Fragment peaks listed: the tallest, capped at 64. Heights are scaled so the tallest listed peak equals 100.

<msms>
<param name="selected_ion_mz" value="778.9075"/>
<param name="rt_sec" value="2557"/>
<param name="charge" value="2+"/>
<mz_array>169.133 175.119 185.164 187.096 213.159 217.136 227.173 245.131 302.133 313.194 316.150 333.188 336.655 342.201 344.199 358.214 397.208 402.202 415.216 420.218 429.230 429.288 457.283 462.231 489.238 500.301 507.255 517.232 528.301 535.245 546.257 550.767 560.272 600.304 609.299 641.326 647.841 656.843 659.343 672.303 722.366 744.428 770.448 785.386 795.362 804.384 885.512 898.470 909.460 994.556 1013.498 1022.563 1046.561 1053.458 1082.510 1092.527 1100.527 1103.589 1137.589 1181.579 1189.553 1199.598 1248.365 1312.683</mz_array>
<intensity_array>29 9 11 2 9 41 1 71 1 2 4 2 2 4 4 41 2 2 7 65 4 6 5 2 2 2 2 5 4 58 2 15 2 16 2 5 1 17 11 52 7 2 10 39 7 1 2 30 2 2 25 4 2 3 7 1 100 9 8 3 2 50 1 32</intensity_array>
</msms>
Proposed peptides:
1. LMLVSDILHN[Deamidated]SSAR	85%
2. LMLVSDIIHN[Deamidated]SSAR	10%
PTMs: deamidation on N10 | Molecular formula: C66H113N19O22S | Monoisotopic mass: 1555.8028 Da | Precursor mass error: -1.5 ppm | Matched intensity: 89% | Backbone bonds with an ion: 12 of 13 | Residues the ladder does not order: S12-A13
Peaks accounted for (top candidate): y1 +R 175.119, y3 +SA 333.188, y4 +S 420.218, y5 +N[Deamidated] 535.245, y6 +H 672.303, y7 +L 785.386, y8 +I 898.470, y9 +D 1013.498, y9 2+ 507.255, y10 +S 1100.527, y10 2+ 550.767, y11 +V 1199.598, y11 2+ 600.304, y12 +L 1312.683, y12 2+ 656.843, y13 2+ +M 722.366, b2 +LM 245.131, b3 +L 358.214, b4 +V 457.283, b6 +SD 659.343, b8 +IL 885.512, b9 +H 1022.563, b10 +N[Deamidated] 1137.589, y5-H2O 517.232, y10-H2O 1082.510, y11-H2O 1181.579, y12-H2O 2+ 647.841, b6-H2O 641.326, a2 217.136, a4 429.288, internal LV-CO 185.164, internal LV 213.159, internal IL 227.173, internal VSD 302.133, internal SDI 316.150, internal DIL 342.201, internal MLV 344.199, internal LVSD 415.216, internal SDIL 429.230

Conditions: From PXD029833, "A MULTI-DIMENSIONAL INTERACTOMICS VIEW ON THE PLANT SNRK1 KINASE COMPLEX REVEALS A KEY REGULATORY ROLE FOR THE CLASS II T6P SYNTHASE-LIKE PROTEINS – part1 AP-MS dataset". Source species: Arabidopsis thaliana. The study maps the protein interaction landscape of the plant SnRK1 kinase complex in Arabidopsis. This part holds affinity purification–mass spectrometry runs of GSrhino-tagged SnRK1 subunits and interactors, expressed in cell cultures or seedlings, with some experiments using DSP cross-linking or digitonin. Peptides were generated by digestion with trypsin.